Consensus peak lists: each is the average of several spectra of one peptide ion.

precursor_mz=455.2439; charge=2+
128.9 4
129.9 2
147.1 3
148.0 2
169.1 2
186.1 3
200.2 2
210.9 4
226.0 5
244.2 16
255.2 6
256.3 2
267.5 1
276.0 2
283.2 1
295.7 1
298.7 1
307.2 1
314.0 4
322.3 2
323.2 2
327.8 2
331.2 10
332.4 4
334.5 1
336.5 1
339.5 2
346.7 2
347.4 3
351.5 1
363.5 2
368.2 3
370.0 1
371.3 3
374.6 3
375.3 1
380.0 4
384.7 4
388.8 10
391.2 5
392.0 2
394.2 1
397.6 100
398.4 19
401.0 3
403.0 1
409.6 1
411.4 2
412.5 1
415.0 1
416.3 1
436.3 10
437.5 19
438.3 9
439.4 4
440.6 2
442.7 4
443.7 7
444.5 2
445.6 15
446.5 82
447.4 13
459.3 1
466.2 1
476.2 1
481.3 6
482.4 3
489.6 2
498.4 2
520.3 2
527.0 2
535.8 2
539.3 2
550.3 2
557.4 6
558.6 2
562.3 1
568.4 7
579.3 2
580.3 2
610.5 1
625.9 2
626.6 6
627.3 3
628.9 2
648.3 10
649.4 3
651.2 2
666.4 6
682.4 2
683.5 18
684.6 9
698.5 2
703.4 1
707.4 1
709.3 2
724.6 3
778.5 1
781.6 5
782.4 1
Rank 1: KGS[Phospho]LLSPK, 99%
Chemical formula: C37H69N10O14P | Bonds covered: 4 of 7 | Stretches of unproven order: K1-G2, P7-K8
Labelled peaks: b2 186.1; y2 244.2; b3-H3PO4 255.2; y3 331.2; b4-H3PO4 368.2; parent-H2O^2+ 446.5; b5-H3PO4 481.3; b5-H3PO4 iso1 482.4; y5 557.4; y5 iso1 558.6; b6-H3PO4 568.4; b5 579.3; b6 666.4; y7-H3PO4 683.5; y7-H3PO4 iso1 684.6

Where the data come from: Sample species: Plasmodium falciparum. Precursor fragmentation: CID. Fragments were measured at unit resolution, so match them within 0.5 m/z.